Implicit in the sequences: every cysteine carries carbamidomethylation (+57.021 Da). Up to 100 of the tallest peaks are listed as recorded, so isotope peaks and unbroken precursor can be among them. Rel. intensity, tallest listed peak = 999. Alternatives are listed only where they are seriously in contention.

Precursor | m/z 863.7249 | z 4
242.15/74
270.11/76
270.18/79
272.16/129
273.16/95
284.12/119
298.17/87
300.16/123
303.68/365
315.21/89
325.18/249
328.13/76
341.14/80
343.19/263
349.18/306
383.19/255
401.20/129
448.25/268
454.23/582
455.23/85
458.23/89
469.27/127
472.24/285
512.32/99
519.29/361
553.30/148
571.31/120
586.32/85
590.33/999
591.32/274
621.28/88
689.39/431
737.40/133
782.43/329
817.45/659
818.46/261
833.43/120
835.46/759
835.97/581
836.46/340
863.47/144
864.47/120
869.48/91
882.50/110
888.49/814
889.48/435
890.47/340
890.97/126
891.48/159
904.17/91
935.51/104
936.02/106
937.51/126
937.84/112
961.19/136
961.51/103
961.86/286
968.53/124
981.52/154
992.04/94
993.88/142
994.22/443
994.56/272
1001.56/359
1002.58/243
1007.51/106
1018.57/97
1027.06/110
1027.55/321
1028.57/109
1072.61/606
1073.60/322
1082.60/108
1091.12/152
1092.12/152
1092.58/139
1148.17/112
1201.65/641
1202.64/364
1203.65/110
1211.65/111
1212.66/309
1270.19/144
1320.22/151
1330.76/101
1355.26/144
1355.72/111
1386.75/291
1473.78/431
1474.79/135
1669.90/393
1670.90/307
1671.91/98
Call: GIETAVATAVDELKAIAQPVSGKEAIAQVAAVSSR selected as M+1
How sure: 0.55
Other possibilities: GIETAVATAVDELKAIAQ(+0.98)PVSGKEAIAQVAAVSSR (confidence 0.30)
Protein match: Chaperonin GroEL (groEL, Q8CWW6)
Protein positions: 118-152
Ion assignments, assuming the first: internal AVA 242.15 | a3+ 272.16 | internal SGK 273.16 | b3+ 300.16 | internal QPV 325.18 | internal TAVA 343.19 | y3+ 349.18 | b4-H2O+ 383.19 | b4+ 401.20 | y4+ 448.25 | b5-H2O+ 454.23 | b5-H2O+ isotope 455.23 | internal PVSGK 469.27 | b5+ 472.24 | y5+ 519.29 | b6-H2O+ 553.30 | b6+ 571.31 | y6+ 590.33 | y7+ 689.39 | y15++ 737.40 | y8+ 817.45 | y8+ isotope 818.46 | y17++ 835.46 | y17++ isotope 835.97 | y17++ 2nd isotope 836.46 | p++++ 863.47 | y9+ 888.49 | y9+ isotope 889.48 | y18-H2O++ 890.47 | y18-H2O++ isotope 890.97 | y18-H2O++ 2nd isotope 891.48 | y30+++ 993.88 | y30+++ isotope 994.22 | y30+++ 2nd isotope 994.56 | y10+ 1001.56 | y21-NH3++ 1018.57 | y21++ 1027.06 | y11+ 1072.61 | y22-NH3++ 1082.60 | y22++ 1091.12 | y12+ 1201.65 | y12+ isotope 1202.64 | y12+ 2nd isotope 1203.65 | y14+ 1386.75 | y15+ 1473.78 | y15+ isotope 1474.79 | y17+ 1669.90 | y17+ isotope 1670.90 | y17+ 2nd isotope 1671.91

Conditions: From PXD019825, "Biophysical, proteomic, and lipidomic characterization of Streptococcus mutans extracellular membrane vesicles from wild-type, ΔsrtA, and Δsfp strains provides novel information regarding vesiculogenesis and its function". The sample originates from Streptococcus mutans serotype C. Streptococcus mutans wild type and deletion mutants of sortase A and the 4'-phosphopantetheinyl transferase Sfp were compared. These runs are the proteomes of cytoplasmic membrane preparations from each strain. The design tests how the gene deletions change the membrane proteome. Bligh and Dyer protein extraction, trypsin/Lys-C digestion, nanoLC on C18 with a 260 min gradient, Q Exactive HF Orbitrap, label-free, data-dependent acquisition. The sample: material: cytoplasmic membrane; medium: Terleckyj defined medium; genotype: wild type. Proteins were cut into peptides with trypsin. The data come from Q Exactive HF.